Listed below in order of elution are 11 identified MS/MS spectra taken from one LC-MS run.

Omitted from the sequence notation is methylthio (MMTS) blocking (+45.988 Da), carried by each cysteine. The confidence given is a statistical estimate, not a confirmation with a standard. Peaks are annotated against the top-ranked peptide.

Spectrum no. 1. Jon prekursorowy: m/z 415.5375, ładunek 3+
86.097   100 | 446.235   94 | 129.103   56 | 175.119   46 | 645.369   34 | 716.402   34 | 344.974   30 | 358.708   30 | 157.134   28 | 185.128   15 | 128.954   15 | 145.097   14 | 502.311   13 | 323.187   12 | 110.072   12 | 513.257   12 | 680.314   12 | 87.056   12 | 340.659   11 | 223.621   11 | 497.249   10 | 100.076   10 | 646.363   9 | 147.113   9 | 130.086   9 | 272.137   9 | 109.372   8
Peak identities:
175.119,y1 +R
446.235,y4 +PSS
223.621,y4^2+
272.137,b2 +DR
497.249,b5 +PGA
680.314,b7-H2O
340.659,b7-H2O^2+
87.056,Imm-N
Interpretation: DRPGANSTPSSR
Certainty: 90%
Modified residues: none; Matched intensity: 31%

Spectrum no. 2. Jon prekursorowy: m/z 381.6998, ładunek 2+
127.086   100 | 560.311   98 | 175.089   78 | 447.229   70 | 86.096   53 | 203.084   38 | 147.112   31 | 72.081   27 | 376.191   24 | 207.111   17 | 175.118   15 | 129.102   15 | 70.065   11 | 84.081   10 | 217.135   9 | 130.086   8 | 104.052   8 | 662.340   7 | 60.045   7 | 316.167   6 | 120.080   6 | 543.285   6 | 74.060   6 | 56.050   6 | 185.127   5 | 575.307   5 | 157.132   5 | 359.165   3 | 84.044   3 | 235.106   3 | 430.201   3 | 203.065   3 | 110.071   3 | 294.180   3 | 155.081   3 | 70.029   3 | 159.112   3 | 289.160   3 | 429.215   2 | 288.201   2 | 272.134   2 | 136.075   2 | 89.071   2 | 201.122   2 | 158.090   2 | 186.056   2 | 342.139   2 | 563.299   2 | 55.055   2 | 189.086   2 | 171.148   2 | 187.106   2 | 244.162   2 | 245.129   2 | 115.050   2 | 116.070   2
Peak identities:
175.118,y1 +R
289.160,y2 +N
376.191,y3 +S
447.229,y4 +A
560.311,y5 +L
203.084,b2 +AM
316.167,b3 +L
158.090,y1-NH3
272.134,y2-NH3
359.165,y3-NH3
429.215,y4-H2O
430.201,y4-NH3
543.285,y5-NH3
175.089,a2
157.132,internal LA-CO
185.127,internal LA
217.135,internal ML-CO
245.129,internal ML
60.045,Imm-S
86.096,Imm-L/I
104.052,Imm-M
Interpretation: AMLASNR
Certainty: 99%
Modified residues: none; Matched intensity: 59%

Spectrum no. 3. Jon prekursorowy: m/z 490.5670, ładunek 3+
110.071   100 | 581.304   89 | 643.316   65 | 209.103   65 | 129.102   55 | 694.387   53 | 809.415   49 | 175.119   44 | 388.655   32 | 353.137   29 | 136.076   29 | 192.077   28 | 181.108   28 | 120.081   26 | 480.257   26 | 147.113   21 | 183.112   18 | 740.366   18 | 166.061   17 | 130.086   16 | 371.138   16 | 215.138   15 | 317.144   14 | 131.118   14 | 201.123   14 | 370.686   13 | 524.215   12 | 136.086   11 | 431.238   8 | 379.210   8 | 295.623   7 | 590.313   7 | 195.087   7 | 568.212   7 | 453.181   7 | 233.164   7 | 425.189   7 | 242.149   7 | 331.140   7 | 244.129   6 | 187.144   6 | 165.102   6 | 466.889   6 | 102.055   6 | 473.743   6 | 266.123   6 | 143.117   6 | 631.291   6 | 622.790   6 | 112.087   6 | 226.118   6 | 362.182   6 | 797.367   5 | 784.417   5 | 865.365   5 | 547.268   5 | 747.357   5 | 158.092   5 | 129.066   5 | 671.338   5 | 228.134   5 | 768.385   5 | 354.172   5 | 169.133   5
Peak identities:
175.119,y1 +R
379.210,y3 +FG
480.257,y4 +T
581.304,y5 +T
694.387,y6 +I
809.415,y7 +D
473.743,y8^2+ +H
631.291,y12^2+
466.889,y13^3+ +H
209.103,b2 +AH
266.123,b3 +G
524.215,b6 +NSG
331.140,b7^2+ +H
388.655,b8^2+ +D
158.092,y1-NH3
362.182,y3-NH3
622.790,y12-NH3^2+
181.108,a2
187.144,internal IT-CO
195.087,internal HG
215.138,internal IT
110.071,Imm-H
112.087,Imm-R-NH3
120.081,Imm-F
Interpretation: AHGNSGHDITTFGR
Certainty: 99%
Modified residues: none; Matched intensity: 54%

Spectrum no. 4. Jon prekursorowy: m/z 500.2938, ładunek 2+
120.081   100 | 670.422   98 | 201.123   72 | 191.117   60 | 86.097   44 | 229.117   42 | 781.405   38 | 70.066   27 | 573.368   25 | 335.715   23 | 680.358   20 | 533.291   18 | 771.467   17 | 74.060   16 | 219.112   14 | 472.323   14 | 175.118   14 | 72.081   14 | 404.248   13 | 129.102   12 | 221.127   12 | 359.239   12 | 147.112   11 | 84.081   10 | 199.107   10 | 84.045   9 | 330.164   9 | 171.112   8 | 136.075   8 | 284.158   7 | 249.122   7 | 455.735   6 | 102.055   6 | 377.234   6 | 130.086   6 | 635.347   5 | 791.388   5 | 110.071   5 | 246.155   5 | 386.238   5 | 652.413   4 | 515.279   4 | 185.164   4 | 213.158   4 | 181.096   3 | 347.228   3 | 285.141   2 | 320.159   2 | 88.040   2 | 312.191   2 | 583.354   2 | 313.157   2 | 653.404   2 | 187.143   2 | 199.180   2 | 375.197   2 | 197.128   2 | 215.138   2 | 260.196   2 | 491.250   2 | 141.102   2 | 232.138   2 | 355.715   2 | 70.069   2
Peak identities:
175.118,y1 +R
246.155,y2 +A
359.239,y3 +L
472.323,y4 +I
573.368,y5 +T
670.422,y6 +P
335.715,y6^2+
771.467,y7 +T
386.238,y7^2+
229.117,b2 +DL
330.164,b3 +T
652.413,y6-H2O
377.234,y7-H2O^2+
88.040,a1
201.123,a2
171.112,internal TP-CO
181.096,internal TP-H2O
187.143,internal LT-CO
197.128,internal LT-H2O
199.107,internal TP
215.138,internal LT
312.191,internal LTP
70.066,Imm-P
74.060,Imm-T
86.097,Imm-L/I
Interpretation: DLTPTILAR
Certainty: 99%
Modified residues: none; Matched intensity: 52%
Probable co-eluting peptide: AFTFEGSLK, charge 2, m/z 500.26; its peaks: y1 147.112, b2 219.112, y2 260.196, b3 320.159, y3 347.228, y4 404.248, y5 533.291, y6 680.358, y7 781.405

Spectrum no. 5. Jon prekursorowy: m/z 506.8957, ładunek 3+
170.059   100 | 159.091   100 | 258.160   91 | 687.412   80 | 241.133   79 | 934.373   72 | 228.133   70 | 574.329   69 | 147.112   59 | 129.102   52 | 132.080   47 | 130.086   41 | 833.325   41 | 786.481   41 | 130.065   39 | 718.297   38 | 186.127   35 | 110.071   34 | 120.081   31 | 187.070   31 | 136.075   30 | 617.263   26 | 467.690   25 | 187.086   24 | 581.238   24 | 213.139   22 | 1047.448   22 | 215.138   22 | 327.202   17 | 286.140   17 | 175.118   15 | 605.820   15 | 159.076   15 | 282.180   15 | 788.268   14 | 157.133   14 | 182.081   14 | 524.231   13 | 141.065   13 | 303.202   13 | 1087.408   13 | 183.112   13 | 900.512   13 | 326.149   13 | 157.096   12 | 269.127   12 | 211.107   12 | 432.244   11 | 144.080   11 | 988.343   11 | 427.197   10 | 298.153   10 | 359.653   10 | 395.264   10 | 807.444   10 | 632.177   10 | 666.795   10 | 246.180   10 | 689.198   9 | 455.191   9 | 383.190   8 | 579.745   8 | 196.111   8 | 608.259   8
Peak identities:
147.112,y1 +K
246.180,y2 +V
303.202,y3 +G
432.244,y4 +E
581.238,y5 +C
718.297,y6 +H
359.653,y6^2+
833.325,y7 +D
934.373,y8 +T
467.690,y8^2+
1047.448,y9 +I
524.231,y9^2+
617.263,y11^2+ +GE
666.795,y12^2+ +V
129.102,y1-H2O
130.086,y1-NH3
579.745,y10-H2O^2+
608.259,y11-H2O^2+
258.160,a2
286.140,internal VGE
110.071,Imm-H
159.091,Imm-W
Interpretation: WVGEITDHCEGVK
Certainty: 99%
Modified residues: only the fixed ones; Matched intensity: 41%

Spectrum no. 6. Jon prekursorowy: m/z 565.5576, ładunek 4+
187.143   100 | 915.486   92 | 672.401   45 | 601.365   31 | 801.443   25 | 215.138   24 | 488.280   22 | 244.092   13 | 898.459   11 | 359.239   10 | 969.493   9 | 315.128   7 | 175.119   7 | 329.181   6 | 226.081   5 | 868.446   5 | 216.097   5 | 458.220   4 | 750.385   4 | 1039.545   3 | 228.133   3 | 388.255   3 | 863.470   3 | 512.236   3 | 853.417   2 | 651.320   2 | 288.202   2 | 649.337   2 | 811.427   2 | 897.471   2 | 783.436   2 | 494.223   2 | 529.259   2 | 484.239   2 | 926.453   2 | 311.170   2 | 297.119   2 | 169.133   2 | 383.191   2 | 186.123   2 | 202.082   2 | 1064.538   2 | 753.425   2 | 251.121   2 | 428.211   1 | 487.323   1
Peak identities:
388.255,y4
487.323,y5 +V
753.425,y7 +EH
868.446,y8 +D
969.493,y9 +T
215.138,b2 +LT
651.320,b6
863.470,b8 +LV
187.143,a2
228.133,internal VAG
311.170,internal NIT-H2O
329.181,internal NIT
Interpretation: LTGNQHLVISNITDEHVAGIK
Certainty: 90%
Modified residues: none; Matched intensity: 33%

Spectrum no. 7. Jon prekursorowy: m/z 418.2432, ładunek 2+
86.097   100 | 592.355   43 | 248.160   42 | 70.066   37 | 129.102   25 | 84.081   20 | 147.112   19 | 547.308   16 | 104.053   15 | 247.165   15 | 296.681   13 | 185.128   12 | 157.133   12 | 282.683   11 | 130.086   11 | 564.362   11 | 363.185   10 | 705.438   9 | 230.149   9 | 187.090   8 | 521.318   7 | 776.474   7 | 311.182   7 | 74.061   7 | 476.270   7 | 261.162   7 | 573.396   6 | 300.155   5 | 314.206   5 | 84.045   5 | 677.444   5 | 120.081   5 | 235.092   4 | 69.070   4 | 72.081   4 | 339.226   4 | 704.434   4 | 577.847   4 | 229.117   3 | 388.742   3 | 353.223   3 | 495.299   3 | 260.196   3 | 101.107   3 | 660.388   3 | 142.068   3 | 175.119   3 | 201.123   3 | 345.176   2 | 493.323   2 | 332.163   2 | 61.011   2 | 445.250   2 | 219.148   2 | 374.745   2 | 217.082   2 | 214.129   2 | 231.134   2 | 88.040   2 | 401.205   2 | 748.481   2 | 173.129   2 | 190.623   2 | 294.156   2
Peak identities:
147.112,y1 +K
260.196,y2 +I
573.396,y5 +SLL
704.434,y6 +M
129.102,y1-H2O
130.086,y1-NH3
235.092,a2
314.206,internal SLL
332.163,internal MSL
445.250,internal MSLL
84.081,Imm-K-NH3
86.097,Imm-L/I
101.107,Imm-K
104.053,Imm-M
Interpretation: MMSLLIK
Certainty: 95%
Modified residues: none; Matched intensity: 37%

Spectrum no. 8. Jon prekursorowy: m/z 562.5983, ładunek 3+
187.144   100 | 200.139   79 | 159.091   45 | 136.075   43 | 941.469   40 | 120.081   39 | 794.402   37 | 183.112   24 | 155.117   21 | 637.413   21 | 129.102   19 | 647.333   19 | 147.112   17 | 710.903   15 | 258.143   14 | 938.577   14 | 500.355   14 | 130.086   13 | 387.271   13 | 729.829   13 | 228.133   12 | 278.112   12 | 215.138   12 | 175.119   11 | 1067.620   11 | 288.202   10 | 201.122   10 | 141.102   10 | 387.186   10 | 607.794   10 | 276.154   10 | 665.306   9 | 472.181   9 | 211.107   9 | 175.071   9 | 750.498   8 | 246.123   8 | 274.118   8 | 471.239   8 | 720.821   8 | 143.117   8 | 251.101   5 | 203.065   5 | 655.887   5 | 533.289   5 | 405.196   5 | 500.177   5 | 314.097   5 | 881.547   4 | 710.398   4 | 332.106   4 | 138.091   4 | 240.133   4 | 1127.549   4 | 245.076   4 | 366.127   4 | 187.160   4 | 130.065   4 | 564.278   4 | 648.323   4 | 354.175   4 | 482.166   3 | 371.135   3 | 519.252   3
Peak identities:
147.112,y1 +K
276.154,y2 +E
405.196,y3 +E
533.289,y4 +K
647.333,y5 +N
794.402,y6 +F
941.469,y7 +F
471.239,y7^2+
1127.549,y8 +W
564.278,y8^2+
607.794,y9^2+ +S
665.306,y10^2+ +D
729.829,y11^2+ +E
228.133,b2 +NL
129.102,y1-H2O
130.086,y1-NH3
258.143,y2-H2O
387.186,y3-H2O
720.821,y11-H2O^2+
211.107,b2-NH3
200.139,a2
175.071,internal DS-CO
203.065,internal DS
245.076,internal ED
246.123,internal SW-CO
274.118,internal SW
314.097,internal EDS-H2O
332.106,internal EDS
519.252,internal FNKE
120.081,Imm-F
159.091,Imm-W
Interpretation: NLEDSWFFNKEEK
Certainty: 99%
Modified residues: none; Matched intensity: 53%

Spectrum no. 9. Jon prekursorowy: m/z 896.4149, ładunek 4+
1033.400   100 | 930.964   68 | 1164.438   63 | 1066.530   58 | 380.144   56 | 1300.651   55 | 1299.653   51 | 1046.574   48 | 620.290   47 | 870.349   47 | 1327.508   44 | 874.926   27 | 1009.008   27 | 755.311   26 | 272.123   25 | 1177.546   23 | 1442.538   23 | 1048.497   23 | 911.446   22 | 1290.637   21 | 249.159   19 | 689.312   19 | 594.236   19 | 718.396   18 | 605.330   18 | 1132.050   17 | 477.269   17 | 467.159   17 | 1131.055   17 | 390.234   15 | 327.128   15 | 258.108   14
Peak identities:
620.290,y5
911.446,y7 +YK
1048.497,y8 +H
1177.546,y9 +E
1290.637,y10 +I
930.964,y15^2+
1009.008,y17^2+ +GV
1066.530,y18^2+ +D
1131.055,y19^2+ +E
594.236,b5
689.312,b6-H2O
272.123,internal GDV
Interpretation: VYDDTIGDVDTQEDGVIETNIIEHYKSEQEK
Certainty: 90%
Modified residues: none; Matched intensity: 35%

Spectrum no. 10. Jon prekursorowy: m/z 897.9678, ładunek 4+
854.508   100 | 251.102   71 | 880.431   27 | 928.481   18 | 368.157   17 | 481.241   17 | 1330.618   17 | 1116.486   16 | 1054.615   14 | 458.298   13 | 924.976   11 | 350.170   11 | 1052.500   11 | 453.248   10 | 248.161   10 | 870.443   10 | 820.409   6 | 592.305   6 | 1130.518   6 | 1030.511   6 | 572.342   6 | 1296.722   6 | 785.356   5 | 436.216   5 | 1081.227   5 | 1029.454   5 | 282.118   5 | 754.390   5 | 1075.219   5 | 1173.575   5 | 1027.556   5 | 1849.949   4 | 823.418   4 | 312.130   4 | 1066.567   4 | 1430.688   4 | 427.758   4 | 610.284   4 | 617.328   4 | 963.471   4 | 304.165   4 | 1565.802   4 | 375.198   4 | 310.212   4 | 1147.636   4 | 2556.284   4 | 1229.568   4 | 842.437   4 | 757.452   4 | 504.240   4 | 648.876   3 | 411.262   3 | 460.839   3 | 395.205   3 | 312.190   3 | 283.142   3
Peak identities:
248.161,y2 +TK
458.298,y4 +PI
572.342,y5 +N
757.452,y7 +GK
854.508,y8 +P
427.758,y8^2+
1054.615,y10 +SI
1296.722,y12 +NQ
648.876,y12^2+
1027.556,y19^2+
251.102,b2 +SY
350.170,b3 +V
312.190,internal PIT
Interpretation: SYVNTEDEIIDQKVEELSSLNQSIPGKNPITK
Certainty: 90%
Modified residues: none; Matched intensity: 46%

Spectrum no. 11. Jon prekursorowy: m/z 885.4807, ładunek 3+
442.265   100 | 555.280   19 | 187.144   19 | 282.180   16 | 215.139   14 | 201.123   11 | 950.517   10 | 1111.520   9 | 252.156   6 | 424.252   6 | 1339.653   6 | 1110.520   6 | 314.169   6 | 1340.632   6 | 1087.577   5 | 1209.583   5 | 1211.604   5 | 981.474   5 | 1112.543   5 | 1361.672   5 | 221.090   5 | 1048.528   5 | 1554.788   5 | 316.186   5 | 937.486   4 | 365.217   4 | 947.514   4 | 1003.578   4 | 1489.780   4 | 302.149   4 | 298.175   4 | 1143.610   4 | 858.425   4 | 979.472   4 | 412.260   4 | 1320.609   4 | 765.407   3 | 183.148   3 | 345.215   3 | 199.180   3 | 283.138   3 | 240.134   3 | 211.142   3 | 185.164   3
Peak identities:
345.215,y3 +PTK
442.265,y4 +P
1003.578,y9
1489.780,y13
950.517,y17^2+
1143.610,y21^2+
201.123,b2 +TV
298.175,b3 +P
424.252,y4-H2O
947.514,b10-H2O
183.148,internal PL-CO
187.144,internal LT-CO
211.142,internal PL
215.139,internal LT
282.180,internal PAL
Interpretation: TVPALTGDPLSIKENDFTSLIPPTK
Certainty: 90%
Modified residues: none; Matched intensity: 58%

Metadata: The sample derives from Saccharomyces cerevisiae. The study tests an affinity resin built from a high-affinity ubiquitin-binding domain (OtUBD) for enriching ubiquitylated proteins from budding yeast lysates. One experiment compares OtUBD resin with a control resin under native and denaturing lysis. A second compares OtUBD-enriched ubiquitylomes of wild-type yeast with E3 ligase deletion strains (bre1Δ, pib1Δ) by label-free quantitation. Protein cleavage by trypsin. Spectra from Q Exactive.